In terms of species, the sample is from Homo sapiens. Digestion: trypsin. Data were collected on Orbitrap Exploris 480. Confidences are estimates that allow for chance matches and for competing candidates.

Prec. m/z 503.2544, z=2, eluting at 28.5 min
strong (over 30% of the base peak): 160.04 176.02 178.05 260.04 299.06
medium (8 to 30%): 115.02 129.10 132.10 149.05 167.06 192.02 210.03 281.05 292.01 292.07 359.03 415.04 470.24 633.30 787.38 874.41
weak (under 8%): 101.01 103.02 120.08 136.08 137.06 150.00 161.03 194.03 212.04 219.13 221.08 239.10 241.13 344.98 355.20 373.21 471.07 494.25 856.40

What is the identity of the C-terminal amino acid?
Leucine or isoleucine, symbol L/I.

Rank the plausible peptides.
TRPDYPGSL 0.99

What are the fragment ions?
m/z 633.30: b5
m/z 787.38: b7
m/z 470.24: b4
m/z 874.41: b8
m/z 132.10: y1
m/z 373.21: y4
m/z 219.13: y2
m/z 136.08: Imm-Y
m/z 494.25: precursor-H2O^2
m/z 856.40: b8-H2O
m/z 355.20: y4-H2O
m/z 241.13: b2-NH3

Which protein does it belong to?
Transmembrane channel-like protein 5 (TMC5, Q6UXY8), residues 61 to 69.

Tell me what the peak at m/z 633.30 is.
At m/z 633.30: b5, corresponding to the first 5 residues (TRPDY), charge 1+.

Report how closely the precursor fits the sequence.
Referenced to the computed m/z of 503.2536, the error is +1.5 ppm.